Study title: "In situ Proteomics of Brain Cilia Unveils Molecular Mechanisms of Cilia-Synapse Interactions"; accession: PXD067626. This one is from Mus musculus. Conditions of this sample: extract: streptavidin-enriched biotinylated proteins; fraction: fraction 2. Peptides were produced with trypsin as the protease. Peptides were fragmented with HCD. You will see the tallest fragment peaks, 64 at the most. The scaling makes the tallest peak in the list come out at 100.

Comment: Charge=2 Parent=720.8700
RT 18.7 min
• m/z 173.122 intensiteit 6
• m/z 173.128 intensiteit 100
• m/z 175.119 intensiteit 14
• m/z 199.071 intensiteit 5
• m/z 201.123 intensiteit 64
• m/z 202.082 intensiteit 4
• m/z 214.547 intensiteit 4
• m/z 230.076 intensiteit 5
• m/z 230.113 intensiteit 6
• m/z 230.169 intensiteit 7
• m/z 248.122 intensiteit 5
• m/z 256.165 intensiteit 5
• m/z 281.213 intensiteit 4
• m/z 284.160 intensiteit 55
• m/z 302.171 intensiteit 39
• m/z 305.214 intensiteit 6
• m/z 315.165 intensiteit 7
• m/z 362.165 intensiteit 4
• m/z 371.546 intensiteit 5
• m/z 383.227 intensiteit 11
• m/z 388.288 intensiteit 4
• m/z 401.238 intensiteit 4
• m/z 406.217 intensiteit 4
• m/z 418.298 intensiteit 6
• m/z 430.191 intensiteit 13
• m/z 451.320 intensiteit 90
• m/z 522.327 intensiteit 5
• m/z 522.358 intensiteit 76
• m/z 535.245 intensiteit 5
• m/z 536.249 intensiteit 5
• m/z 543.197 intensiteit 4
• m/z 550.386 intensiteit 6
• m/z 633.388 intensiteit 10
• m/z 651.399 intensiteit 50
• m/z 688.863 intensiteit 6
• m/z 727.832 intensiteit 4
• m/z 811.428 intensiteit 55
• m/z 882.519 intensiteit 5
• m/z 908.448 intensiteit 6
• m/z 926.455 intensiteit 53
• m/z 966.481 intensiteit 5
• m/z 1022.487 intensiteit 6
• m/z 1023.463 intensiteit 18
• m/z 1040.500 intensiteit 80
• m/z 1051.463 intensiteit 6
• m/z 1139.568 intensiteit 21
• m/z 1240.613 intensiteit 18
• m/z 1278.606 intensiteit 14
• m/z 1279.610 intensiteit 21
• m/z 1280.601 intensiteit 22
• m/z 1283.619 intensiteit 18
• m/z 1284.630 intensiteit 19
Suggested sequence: TVTVNDC[Carbamidomethyl]EAK[TMTpro] 99%
Modified residues: carbamidomethylation on C7 and a TMTpro tag on K10 | Chemical formula: C53[13C]7H102N14[15N]2O22S | Calculated monoisotopic mass: 1439.7251 Da | Precursor error: +0.3 ppm | Explained intensity: 78% | Bond coverage: 8 of 9 | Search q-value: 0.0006 | Protein: Sodium- and chloride-dependent GABA transporter 3 (Slc6a11, P31650) | Residues: 601-610 | Organism: Mus musculus | Precursor neutral mass: 1439.725 Da | Residues the ladder does not order: T1-V2
Peak identities: y1 (451.320) | y2 (522.358) | y3 (651.399) | y4 (811.428) | y5 (926.455) | y6 (1040.500) | y7 (1139.568) | y8 (1240.613) | b2 (201.123) | b3 (302.171) | b4 (401.238) | y3-H2O (633.388) | y5-H2O (908.448) | y6-H2O (1022.487) | y6-NH3 (1023.463) | b3-H2O (284.160) | b4-H2O (383.227) | a2 (173.128) | internal ND-CO (202.082) | internal ND (230.076) | internal TVN (315.165) | internal TVND (430.191) | whole tag (305.214)